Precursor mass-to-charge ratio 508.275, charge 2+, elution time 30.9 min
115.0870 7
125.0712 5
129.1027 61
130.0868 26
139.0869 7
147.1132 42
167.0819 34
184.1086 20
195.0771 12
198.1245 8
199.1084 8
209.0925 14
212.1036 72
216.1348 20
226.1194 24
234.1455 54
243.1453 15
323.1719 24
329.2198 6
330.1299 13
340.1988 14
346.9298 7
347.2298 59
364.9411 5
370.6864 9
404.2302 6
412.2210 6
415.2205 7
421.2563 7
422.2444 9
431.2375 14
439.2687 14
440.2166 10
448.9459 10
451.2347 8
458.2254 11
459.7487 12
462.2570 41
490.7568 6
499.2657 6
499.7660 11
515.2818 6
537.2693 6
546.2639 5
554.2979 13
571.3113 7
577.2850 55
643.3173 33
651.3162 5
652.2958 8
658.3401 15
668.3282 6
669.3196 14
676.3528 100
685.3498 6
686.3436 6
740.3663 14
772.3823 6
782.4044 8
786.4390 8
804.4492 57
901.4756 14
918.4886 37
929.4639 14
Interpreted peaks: y1-18 (129.10) | y1-17 (130.09) | y1 (147.11) | a2 (184.11) | b2-17 (195.08) | b2 (212.10) | y2-18 (216.13) | y2 (234.15) | int NK (243.15) | b3-17 (323.17) | y3-18 (329.22) | int VDD (330.13) | b3 (340.20) | y3 (347.23) | b4-18 (421.26) | b4-17 (422.24) | b4 (439.27) | y8-17(2+) (451.23) | int KVDD (458.23) | y8(2+) (459.75) | y4 (462.26) | precursor-18(2+) (499.27) | precursor-17(2+) (499.77) | b5-17 (537.27) | b5 (554.30) | y5 (577.29) | b6-18 (651.32) | b6-17 (652.30) | y6-18 (658.34) | b6 (669.32) | y6 (676.35) | b7 (782.40) | y7-18 (786.44) | y7 (804.45) | y8 (918.49)
Sequence: PNKVDDLSK
P(correct): 0.99
Formula: C43H74N12O16
Share of listed intensity explained: 74%
Taxon: Homo sapiens
Precursor neutral mass: 1014.535 Da
Residues whose order the peaks leave open: none

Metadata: Organism: Homo sapiens. Ion dissociation was performed by HCD.